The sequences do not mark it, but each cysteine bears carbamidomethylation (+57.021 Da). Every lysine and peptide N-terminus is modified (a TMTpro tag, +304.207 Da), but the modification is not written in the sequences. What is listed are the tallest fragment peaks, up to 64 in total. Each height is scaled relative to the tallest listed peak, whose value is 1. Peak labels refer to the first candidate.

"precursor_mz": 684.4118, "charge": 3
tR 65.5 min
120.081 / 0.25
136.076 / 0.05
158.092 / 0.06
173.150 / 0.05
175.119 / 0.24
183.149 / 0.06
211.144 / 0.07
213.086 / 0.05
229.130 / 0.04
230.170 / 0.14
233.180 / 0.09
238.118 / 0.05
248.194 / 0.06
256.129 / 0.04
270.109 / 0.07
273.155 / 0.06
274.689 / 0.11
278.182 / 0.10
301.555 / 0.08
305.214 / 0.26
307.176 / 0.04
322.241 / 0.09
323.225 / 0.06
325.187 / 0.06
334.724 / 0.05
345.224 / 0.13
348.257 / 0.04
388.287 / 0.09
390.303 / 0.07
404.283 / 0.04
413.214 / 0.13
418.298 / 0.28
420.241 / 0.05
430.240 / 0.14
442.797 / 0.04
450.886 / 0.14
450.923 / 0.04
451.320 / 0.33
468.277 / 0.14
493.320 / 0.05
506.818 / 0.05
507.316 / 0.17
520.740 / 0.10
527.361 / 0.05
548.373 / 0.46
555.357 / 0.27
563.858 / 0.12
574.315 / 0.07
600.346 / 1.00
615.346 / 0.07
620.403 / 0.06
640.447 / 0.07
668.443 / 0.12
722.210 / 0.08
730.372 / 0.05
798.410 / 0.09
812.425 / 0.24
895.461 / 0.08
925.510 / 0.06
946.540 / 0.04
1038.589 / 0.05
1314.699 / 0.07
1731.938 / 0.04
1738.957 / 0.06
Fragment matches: 175.119 y1; 430.240 y4; 600.346 y6; 812.425 y8; 925.510 y9; 1038.589 y10; 1314.699 y12; 442.797 b2²⁺; 507.316 b3²⁺; 563.858 b4²⁺; 620.403 b5²⁺; 158.092 y1-NH3; 229.130 y2-NH3; 413.214 y4-NH3; 238.118 int. PSA-H2O; 256.129 int. PSA; 270.109 int. PDG; 120.081 imm. F; 305.214 whole tag
Peptide call: KFEILPDGLPSAR - confident
Modifications: only the fixed ones; Error: +3.1 ppm; Intensity explained: 41%; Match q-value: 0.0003; Neutral mass: 2050.214 Da

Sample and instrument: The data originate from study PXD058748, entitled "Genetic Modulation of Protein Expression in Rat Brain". Sample: Rattus norvegicus. Sample details: material: whole brain. Peptides were generated by digestion with trypsin. MS2 spectra: HCD, acquired on Orbitrap Fusion.